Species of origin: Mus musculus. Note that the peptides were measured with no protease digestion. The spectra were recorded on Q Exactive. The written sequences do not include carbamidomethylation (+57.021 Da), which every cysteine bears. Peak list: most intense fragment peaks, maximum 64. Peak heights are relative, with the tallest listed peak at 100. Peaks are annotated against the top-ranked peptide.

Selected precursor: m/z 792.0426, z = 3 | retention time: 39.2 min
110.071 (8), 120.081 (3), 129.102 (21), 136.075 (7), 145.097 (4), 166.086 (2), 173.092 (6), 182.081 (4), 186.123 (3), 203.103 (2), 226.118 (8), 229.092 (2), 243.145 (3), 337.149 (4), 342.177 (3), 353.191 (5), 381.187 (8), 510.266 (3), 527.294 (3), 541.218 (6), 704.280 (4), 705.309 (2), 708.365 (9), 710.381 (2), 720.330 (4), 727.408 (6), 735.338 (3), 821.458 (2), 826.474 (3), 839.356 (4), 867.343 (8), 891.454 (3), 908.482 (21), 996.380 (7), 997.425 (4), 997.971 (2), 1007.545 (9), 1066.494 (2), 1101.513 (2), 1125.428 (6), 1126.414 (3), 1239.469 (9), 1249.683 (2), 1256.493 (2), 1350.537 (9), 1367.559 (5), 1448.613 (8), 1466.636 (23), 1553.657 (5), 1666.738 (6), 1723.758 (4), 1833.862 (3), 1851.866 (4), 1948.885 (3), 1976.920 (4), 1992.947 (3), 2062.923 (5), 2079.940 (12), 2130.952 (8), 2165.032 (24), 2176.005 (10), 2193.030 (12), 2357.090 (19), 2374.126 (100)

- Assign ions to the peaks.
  {"imm(H)": 110.071, "imm(Y)": 136.075, "a_2": 145.097, "b_2": 173.092, "y_1": 182.081, "internal GK": 186.123, "b_3-H2O": 226.118, "internal NN": 229.092, "internal NK": 243.145, "internal NNL": 342.177, "a_4": 353.191, "b_4": 381.187, "b_5": 541.218, "b_6": 704.280, "y_6": 708.365, "y_7": 821.458, "b_7": 867.343, "y_8-NH3": 891.454, "y_8": 908.482, "b_8": 996.380, "y_9": 1007.545, "y_18++": 1101.513, "b_9": 1125.428, "b_10": 1239.469, "y_11": 1249.683, "b_11-NH3": 1350.537, "b_11": 1367.559, "b_12-H2O": 1448.613, "b_12": 1466.636, "b_13": 1553.657, "b_14": 1666.738, "b_15": 1723.758, "b_16-H2O": 1833.862, "b_16": 1851.866, "b_17-NH3": 1948.885, "y_16-NH3": 1976.920, "b_18-NH3": 2062.923, "b_18": 2079.940, "y_17": 2130.952, "a_19": 2165.032, "b_19-NH3": 2176.005, "b_19": 2193.030}

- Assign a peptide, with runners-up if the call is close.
  1. TAAHCYYEENKVSLGKNNLY, very high, 99%